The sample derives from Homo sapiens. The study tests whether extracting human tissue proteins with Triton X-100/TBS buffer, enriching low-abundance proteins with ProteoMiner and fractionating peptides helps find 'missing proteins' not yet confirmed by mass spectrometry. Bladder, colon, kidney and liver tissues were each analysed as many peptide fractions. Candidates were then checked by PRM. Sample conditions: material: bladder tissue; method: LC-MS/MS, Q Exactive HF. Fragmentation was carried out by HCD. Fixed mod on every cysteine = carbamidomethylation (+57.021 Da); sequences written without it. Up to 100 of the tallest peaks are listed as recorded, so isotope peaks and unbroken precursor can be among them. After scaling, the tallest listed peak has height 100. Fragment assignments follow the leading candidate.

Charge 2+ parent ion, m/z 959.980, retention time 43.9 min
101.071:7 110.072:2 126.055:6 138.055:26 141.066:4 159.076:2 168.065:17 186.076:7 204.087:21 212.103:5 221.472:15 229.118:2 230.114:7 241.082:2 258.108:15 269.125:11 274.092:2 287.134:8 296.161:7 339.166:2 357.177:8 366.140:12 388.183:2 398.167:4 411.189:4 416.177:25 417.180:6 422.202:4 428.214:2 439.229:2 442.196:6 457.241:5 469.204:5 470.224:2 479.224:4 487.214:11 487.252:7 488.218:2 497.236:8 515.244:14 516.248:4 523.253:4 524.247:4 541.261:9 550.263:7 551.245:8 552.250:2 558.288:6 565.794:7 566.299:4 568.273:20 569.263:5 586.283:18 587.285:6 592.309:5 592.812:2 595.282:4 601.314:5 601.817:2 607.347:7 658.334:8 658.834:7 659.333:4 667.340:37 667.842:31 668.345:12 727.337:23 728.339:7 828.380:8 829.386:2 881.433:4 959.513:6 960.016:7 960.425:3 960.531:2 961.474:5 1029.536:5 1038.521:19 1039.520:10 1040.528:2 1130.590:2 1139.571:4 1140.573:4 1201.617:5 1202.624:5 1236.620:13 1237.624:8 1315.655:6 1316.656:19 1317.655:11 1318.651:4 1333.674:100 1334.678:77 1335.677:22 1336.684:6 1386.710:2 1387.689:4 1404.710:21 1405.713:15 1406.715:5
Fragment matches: 727.337 -> y7 | 828.380 -> y8 | 1038.521 -> y10 | 1139.571 -> y11 | 1236.620 -> y12 | 1333.674 -> y13 | 667.340 -> y13^2 | 1404.710 -> y14 | 159.076 -> b2 | 287.134 -> b3 | 416.177 -> b4 | 515.244 -> b5 | 586.283 -> b6 | 881.433 -> b9 | 1315.655 -> y13-18 | 1316.656 -> y13-17 | 658.334 -> y13-18^2 | 1386.710 -> y14-18 | 1387.689 -> y14-17 | 141.066 -> b2-18 | 269.125 -> b3-18 | 398.167 -> b4-18 | 497.236 -> b5-18 | 568.273 -> b6-18 | 388.183 -> a4 | 487.252 -> a5 | 558.288 -> a6 | 212.103 -> internal-TQ-18 | 229.118 -> internal-EV | 230.114 -> internal-TQ | 258.108 -> internal-QE | 296.161 -> internal-PPT | 339.166 -> internal-QEV-18 | 357.177 -> internal-QEV | 428.214 -> internal-QEVA | 524.247 -> internal-PTSHT | 595.282 -> internal-PTSHTA | 607.347 -> internal-PPTPLT | 101.071 -> immonium Q | 110.072 -> immonium H | 417.180 -> b4 iso1 | 516.248 -> b5 iso1 | 587.285 -> b6 iso1 | 658.834 -> y13-18^2 iso1 | 659.333 -> y13-18^2 iso2 | 667.842 -> y13^2 iso1 | 668.345 -> y13^2 iso2 | 728.339 -> y7 iso1 | 829.386 -> y8 iso1 | 1039.520 -> y10 iso1 | 1040.528 -> y10 iso2 | 1140.573 -> y11 iso1 | 1237.624 -> y12 iso1 | 1317.655 -> y13-17 iso1 | 1318.651 -> y13-17 iso2 | 1334.678 -> y13 iso1 | 1335.677 -> y13 iso2 | 1336.684 -> y13 iso3 | 1405.713 -> y14 iso1 | 1406.715 -> y14 iso2
Ranked matches:
1) GTQEVAPPTPLTPTSHTAN - firm
Elemental formula: C82H131N23O30
Calculated mass: 1917.9432 Da
Backbone bonds with an ion: 10 of 18
From protein: Casein kinase I isoform delta (CSNK1D, P48730)
Residues: 336-354
Taxon: Homo sapiens
Observed mass: 1917.945 Da